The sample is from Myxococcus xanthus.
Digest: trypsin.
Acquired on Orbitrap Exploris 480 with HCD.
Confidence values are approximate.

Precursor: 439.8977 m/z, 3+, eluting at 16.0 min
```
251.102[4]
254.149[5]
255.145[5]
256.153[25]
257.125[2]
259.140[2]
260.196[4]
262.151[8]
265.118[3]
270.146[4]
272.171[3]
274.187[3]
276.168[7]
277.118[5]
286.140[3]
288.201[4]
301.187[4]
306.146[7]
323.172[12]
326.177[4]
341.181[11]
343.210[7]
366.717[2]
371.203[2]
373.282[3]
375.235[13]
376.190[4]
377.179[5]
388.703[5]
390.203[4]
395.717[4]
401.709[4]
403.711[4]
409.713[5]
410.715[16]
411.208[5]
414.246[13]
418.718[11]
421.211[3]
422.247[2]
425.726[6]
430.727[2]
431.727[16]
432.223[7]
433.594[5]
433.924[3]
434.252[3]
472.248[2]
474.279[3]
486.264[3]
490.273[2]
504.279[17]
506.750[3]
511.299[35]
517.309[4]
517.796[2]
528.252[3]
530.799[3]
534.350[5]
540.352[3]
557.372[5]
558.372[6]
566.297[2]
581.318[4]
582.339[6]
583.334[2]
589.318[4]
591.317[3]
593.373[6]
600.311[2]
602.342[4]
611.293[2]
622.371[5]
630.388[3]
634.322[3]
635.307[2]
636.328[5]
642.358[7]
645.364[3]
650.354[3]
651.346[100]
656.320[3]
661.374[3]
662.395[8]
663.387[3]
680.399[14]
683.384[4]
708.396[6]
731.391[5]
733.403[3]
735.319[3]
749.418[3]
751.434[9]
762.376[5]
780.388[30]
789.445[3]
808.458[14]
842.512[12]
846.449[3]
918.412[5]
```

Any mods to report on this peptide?
Negative.

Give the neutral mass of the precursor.
It is 1316.671 Da, since (m/z − 1.00728) × 3 gives that value.

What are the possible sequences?
  SVGVEYTAPAAPR	secure

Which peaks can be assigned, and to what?
- y2, 272.171
- y3, 343.210
- y4, 414.246
- y5, 511.299
- y5^2+, 256.153
- y6, 582.339
- y7, 683.384
- y8, 846.449
- y11^2+, 566.297
- b5, 472.248
- b6, 635.307
- y2-17, 255.145
- y3-17, 326.177

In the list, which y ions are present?
y2, y3, y4, y5, y6, y7, y8 and y11.

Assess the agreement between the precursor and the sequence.
The error is -0.9 ppm relative to the theoretical m/z of 439.8981.